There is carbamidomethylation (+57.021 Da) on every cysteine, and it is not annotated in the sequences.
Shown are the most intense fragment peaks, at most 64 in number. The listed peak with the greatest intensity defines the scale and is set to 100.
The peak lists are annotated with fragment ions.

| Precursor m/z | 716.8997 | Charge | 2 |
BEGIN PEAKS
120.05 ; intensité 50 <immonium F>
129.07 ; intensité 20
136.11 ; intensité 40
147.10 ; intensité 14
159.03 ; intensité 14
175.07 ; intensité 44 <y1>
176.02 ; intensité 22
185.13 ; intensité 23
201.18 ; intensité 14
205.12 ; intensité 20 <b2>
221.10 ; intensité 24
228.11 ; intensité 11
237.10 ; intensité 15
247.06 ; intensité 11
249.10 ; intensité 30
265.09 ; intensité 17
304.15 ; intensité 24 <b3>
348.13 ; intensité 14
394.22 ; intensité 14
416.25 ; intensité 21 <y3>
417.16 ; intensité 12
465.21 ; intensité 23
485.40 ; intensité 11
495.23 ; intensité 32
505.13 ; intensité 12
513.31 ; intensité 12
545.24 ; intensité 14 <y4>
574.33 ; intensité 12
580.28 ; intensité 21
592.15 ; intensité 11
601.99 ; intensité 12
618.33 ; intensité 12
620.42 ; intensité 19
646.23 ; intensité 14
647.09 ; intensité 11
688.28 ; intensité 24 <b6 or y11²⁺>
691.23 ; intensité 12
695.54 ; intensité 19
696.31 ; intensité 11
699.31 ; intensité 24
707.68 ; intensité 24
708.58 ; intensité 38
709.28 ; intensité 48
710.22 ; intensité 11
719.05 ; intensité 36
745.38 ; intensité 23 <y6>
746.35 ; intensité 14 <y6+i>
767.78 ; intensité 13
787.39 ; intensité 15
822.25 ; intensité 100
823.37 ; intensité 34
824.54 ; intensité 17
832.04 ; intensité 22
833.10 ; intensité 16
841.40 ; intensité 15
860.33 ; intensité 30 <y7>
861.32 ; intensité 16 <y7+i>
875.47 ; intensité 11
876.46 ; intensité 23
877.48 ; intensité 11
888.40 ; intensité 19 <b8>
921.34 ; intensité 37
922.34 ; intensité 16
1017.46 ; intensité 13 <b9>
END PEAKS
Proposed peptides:
- GFVLRDTVEQLR: almost certain, 98%
Calculated mass: 1431.7834 Da; Cleavages seen: 7 of 11; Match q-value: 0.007; Residues whose order the peaks leave open: G1-F2, L4-R5, T7-V8, Q10-L11

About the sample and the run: The biological source of the sample is Mus musculus. Experimental condition: material: foetal testis; time: embryonic day 16.5; genotype: Spocd1 HA-tagged (Spocd1HA/+); treatment: benzonase; extract: anti-HA immunoprecipitation. Protease for the digest: trypsin. Mass spectrometer Orbitrap Fusion Lumos, fragmentation HCD. Fragment m/z values are accurate only to about 0.5.